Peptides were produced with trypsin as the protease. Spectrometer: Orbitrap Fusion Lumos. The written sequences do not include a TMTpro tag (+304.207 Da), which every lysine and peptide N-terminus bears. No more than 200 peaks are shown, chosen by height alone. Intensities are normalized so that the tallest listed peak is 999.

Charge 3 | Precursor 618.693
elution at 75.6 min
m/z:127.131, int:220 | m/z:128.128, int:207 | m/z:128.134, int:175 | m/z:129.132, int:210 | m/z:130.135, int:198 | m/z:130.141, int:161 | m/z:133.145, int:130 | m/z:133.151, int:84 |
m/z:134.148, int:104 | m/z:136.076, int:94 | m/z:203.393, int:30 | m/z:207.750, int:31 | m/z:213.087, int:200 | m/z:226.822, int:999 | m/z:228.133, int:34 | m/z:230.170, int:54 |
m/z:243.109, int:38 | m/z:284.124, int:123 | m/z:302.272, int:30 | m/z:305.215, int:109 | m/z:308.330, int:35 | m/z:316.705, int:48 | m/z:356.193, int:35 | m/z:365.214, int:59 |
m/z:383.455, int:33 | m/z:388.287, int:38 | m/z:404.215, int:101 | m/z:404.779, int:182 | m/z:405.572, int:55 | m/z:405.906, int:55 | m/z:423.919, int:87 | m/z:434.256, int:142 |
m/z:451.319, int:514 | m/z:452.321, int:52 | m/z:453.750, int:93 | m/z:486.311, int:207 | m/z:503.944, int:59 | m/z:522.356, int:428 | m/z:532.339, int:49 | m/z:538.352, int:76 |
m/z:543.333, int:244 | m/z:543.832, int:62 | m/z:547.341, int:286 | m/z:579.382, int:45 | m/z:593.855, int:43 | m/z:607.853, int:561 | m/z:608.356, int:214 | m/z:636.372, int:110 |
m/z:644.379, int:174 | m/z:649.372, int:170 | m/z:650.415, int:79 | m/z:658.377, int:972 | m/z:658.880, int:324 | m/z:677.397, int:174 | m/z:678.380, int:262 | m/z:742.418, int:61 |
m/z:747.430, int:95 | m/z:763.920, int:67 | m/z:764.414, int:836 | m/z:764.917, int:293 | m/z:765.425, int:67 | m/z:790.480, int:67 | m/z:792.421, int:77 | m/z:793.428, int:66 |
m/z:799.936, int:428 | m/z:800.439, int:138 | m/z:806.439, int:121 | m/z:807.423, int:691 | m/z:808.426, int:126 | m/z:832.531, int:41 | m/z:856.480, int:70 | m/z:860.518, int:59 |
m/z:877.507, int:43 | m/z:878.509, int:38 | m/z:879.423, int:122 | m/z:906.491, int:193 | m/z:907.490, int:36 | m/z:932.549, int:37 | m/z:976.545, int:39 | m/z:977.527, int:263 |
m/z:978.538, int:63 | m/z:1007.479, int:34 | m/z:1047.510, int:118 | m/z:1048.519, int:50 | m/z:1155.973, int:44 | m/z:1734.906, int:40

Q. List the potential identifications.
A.
1. EIMQ[+0.9840]VALNQAK (99%)

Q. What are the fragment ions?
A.
- reporter ion, 127.131
- reporter ion, 128.128
- reporter ion, 128.134
- reporter ion, 129.132
- reporter ion, 130.135
- reporter ion, 130.141
- reporter ion, 133.145
- reporter ion, 133.151
- reporter ion, 134.148
- cleaved tag, 305.215
- int LNQ, 356.193
- b1, 434.256
- y1, 451.319
- y1 isotope, 452.321
- y2, 522.356
- b2, 547.341
- y3, 650.415
- b3, 678.380
- y4-NH3, 747.430
- b4, 807.423
- b4 isotope, 808.426
- y5-NH3, 860.518
- b5, 906.491
- b5 isotope, 907.490
- b6, 977.527
- b6 isotope, 978.538